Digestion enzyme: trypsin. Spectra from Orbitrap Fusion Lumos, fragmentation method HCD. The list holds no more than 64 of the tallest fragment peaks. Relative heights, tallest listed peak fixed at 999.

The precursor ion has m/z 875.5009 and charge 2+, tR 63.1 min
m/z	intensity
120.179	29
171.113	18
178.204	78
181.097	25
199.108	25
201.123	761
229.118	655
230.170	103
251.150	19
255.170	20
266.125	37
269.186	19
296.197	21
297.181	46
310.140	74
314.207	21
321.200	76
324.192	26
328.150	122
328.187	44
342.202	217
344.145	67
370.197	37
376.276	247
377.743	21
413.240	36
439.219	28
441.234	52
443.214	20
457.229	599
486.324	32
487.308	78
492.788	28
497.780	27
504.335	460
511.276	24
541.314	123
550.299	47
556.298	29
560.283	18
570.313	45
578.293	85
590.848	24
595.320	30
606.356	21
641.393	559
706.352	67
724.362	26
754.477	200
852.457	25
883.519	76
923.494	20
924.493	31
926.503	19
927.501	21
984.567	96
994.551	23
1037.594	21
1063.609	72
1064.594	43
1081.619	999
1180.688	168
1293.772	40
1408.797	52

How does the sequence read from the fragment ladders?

Converting the precursor at m/z 875.5009 (2+) to neutral mass gives 1748.987 Da.

y ladder from the C-terminus, baseline water + proton = 19.018:
y1 376.276: +357.258 = K(+229.16)
y2 504.335: +128.059 = Q
y3 641.393: +137.058 = H
y4 754.477: +113.084 = L/I
y5 883.519: +129.042 = E
y6 984.567: +101.048 = T
y7 1081.619: +97.052 = P
y8 1180.688: +99.069 = V
y9 1293.772: +113.084 = L/I
y10 1408.797: +115.025 = D
From the last y ion up to MH+: 341.20 = an unresolved gap

From a start of one proton (1.007), the b ions read from the N-terminal end:
b2 229.118: +228.111 = a gap that could be D + L/I, or E + V, or M + P
b3 342.202: +113.084 = L/I
b4 457.229: +115.027 = D
b5 570.313: +113.084 = L/I

Partial sequence: (228.111 Da)LDLVPTELHQK[TMT6plex]. Each L may be isoleucine.

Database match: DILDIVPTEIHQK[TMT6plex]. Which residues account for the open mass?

Gap 228.111 -> DI (228.111)
Its calculated mass is 1748.988 Da, and the precursor gives 1748.987.

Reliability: confident
Annotation:
* 376.276 = y1
* 504.335 = y2
* 641.393 = y3
* 754.477 = y4
* 883.519 = y5
* 984.567 = y6
* 492.788 = y6++
* 1081.619 = y7
* 541.314 = y7++
* 1180.688 = y8
* 590.848 = y8++
* 1293.772 = y9
* 1408.797 = y10
* 229.118 = b2
* 342.202 = b3
* 457.229 = b4
* 570.313 = b5
* 486.324 = y2-H2O
* 487.308 = y2-NH3
* 1063.609 = y7-H2O
* 1064.594 = y7-NH3
* 324.192 = b3-H2O
* 439.219 = b4-H2O
* 201.123 = a2
* 314.207 = a3
* 171.113 = int PT-CO
* 181.097 = int PT-H2O
* 199.108 = int PT
* 251.150 = int IH
* 266.125 = int HQ
* 310.140 = int PTE-H2O
* 328.150 = int PTE
* 328.187 = int DIV
* 441.234 = int PTEI
* 578.293 = int PTEIH
* 706.352 = int PTEIHQ
* 230.170 = tag ion